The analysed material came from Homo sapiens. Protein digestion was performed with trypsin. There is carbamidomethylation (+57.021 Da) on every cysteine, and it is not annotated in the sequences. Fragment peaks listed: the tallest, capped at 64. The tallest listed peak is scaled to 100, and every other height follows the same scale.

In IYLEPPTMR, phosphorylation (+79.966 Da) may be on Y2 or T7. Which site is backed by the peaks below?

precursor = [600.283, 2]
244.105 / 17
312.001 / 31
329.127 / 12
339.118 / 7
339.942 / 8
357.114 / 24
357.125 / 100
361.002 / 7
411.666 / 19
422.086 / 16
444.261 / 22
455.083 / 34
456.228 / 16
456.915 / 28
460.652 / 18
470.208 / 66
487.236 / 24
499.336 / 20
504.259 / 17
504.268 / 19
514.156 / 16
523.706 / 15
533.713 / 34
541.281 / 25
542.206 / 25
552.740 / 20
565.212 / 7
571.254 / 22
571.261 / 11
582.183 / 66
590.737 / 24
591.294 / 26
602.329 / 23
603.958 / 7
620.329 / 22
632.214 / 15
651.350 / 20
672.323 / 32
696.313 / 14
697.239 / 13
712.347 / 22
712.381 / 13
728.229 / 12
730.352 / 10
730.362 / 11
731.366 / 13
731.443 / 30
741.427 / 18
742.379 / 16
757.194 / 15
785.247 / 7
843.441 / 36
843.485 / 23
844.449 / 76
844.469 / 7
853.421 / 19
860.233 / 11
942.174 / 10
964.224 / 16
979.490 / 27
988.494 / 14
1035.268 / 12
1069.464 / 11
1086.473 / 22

site: Y2 | peptide: IY[Phospho]LEPPTMR. The signal assigned to b2 at 357.125, b3 at 470.208 and y7 at 843.441 is compatible with Y2 and not with T7.

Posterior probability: 0.99
Ion assignments: a2 (329.127), b2 (357.125), b3 (470.208), y4-NH3 (487.236), y4 (504.259), b5 (696.313), y6-H2O (712.347), y6 (730.352), y7 (843.441), y8 (1086.473)